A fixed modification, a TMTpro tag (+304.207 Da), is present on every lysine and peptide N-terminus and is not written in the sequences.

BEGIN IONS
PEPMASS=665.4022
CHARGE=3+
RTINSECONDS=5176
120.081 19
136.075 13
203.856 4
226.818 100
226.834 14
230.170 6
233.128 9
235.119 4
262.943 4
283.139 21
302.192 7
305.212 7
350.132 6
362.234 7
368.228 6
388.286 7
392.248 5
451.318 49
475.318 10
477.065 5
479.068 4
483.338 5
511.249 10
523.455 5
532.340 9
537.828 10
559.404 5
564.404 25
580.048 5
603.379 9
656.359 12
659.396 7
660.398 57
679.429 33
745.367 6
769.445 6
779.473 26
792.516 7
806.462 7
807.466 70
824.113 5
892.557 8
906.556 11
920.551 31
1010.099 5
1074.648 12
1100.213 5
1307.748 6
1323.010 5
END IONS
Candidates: {"GIGAGFIPANLDLK": "confident, 99%"}
Mods: only the fixed ones
Formula: C80[13C]14H154N18[15N]4O24
Calculated mass: 1993.1857 Da
Precursor mass error: -0.5 ppm
Matched intensity: 62%
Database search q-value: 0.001
Precursor neutral mass: 1993.185 Da
Residues whose order the peaks leave open: P8-A9
Peaks accounted for: 807.466 (b6) | 660.398 (b5) | 451.318 (y1) | 679.429 (y3) | 920.551 (b7) | 779.473 (a6) | 564.404 (y2) | 283.139 (internal-PAN) | 120.081 (F immonium) | 1074.648 (y7) | 906.556 (y5) | 475.318 (b2) | 537.828 (y7 2+) | 511.249 (internal-PANLD) | 532.340 (b3) | 603.379 (b4) | 892.557 (a7) | 362.234 (b1) | 659.396 (prec-H2O 3+) | 305.212 (tag ion) | 792.516 (y4)

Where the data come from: Protease used: trypsin. Recorded on Orbitrap Fusion Lumos.